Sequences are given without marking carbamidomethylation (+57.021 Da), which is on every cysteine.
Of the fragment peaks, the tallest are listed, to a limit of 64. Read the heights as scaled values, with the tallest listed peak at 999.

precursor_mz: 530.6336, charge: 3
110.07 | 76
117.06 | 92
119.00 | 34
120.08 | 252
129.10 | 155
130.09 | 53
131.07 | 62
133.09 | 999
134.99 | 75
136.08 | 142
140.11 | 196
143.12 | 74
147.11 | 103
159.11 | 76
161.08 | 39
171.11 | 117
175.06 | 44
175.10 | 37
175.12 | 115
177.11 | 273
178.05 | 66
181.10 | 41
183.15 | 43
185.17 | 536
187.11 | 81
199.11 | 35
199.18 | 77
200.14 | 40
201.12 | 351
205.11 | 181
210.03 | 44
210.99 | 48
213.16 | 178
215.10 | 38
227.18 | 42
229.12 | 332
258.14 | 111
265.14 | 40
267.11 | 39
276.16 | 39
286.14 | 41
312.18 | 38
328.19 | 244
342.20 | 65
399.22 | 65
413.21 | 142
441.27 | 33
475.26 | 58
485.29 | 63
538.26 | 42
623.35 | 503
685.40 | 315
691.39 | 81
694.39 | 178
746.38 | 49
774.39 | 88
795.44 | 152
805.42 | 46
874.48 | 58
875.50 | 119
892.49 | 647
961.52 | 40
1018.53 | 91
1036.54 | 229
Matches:
1) IVDLLGSPTAPLHEK, confident
Mods: none | Elemental formula: C72H120N18O22 | Calculated monoisotopic mass: 1588.8825 Da | Bond coverage: 11 of 14 | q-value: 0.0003 | From protein: Nucleolar pre-ribosomal-associated protein 1 (URB1, P34241) | Protein positions: 1551-1565 | Neutral mass: 1588.879 Da
Annotated peaks: Imm-H at 110.07, y1-H2O at 129.10, y1-NH3 at 130.09, y1 at 147.11, a2 at 185.17, b2 at 213.16, y2-H2O at 258.14, y2 at 276.16, y5++ at 312.18, b3 at 328.19, DLL internal at 342.20, DLLG internal at 399.22, y3 at 413.21, b4 at 441.27, y5 at 623.35, y6 at 694.39, y7 at 795.44, y8-H2O at 874.48, y8 at 892.49, y9-H2O at 961.52, y10-H2O at 1018.53, y10 at 1036.54

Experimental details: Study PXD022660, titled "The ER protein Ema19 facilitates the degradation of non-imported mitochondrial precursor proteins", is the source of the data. The study's record names Chlamydomonas reinhardtii and Saccharomyces cerevisiae. Recorded for this sample: material: cell lysate; medium: full medium with 2% glucose; extract: GFP-Trap co-immunoprecipitation, on-bead tryptic digest. The peptides result from digestion with trypsin. The peptides were measured on Q Exactive HF. Fragments with a clear isotope pattern were recalculated as singly charged ions.